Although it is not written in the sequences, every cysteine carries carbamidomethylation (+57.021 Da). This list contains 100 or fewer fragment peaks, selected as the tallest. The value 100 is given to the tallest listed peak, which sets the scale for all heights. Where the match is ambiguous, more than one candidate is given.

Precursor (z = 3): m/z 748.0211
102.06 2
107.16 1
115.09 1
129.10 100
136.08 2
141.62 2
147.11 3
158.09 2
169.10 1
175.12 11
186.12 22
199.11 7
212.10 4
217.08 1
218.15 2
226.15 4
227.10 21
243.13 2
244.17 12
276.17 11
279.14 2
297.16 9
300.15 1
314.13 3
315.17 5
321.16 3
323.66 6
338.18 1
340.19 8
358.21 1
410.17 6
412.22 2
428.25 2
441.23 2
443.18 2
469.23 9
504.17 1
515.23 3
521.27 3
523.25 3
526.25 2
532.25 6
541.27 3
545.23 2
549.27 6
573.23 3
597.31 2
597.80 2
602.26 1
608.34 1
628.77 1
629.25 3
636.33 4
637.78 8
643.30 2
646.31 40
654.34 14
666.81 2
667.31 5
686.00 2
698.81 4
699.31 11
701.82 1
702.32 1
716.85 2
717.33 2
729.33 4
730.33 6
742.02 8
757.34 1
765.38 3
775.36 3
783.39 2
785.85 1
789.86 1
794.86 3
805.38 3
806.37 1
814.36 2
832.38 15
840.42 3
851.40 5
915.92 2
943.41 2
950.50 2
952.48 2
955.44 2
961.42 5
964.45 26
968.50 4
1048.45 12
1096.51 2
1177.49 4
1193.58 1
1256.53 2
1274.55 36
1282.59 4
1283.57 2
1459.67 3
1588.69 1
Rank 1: EGKPEIEGKPESEGEPGSETR
Assignment confidence: 0.99
Next best: none close
Molecular formula: C92H148N26O39 | Theoretical neutral mass: 2241.0397 Da | Cleavages seen: 16 of 20 | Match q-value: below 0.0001 | Protein: Transcription elongation factor A protein-like 4 (TCEAL4, Q96EI5) | Species: Homo sapiens | Neutral mass: 2241.041 Da | Residues whose order the peaks leave open: E1-G2, P16-E19
Marked peaks: 102.06 a1, 158.09 y1-17, 175.12 y1, 186.12 GK internal, 199.11 PE-28 internal, 217.08 ES internal, 226.15 KP internal, 227.10 PE internal, 243.13 EI internal, 276.17 y2, 297.16 b3-18, 300.15 IEG internal, 314.13 PES internal, 315.17 b3, 323.66 y6(2+), 340.19 PEI internal, 412.22 b4, 428.25 IEGK internal, 443.18 PESE internal, 469.23 PEIE internal, 523.25 b5-18, 526.25 PEIEG internal, 541.27 b5, 597.80 b11(2+), 628.77 y12-18(2+), 636.33 b6-18, 637.78 y12(2+), 643.30 y18(3+), 646.31 y6, 654.34 b6, 686.00 y19(3+), 701.82 y13(2+), 702.32 y13(2+) isotope, 730.33 y14(2+), 742.02 precursor-18(3+), 757.34 y7-18, 765.38 b7-18, 775.36 y7, 783.39 b7, 785.85 y15-18(2+), 789.86 b15-18(2+), 794.86 y15(2+), 814.36 y8-18, 832.38 y8, 851.40 y16(2+), 915.92 y17(2+), 943.41 y9-18, 950.50 b9-18, 955.44 y18-18(2+), 961.42 y9, 964.45 y18(2+), 968.50 b9, 1048.45 y10, 1177.49 y11, 1256.53 y12-18, 1274.55 y12, 1459.67 y14

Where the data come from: Source organism: Homo sapiens. Recorded for this sample: strain: VCaP; material: prostate cancer cell line. Peptides were generated by digestion with trypsin. Fragmentation was carried out by HCD, with Q Exactive Plus as the instrument.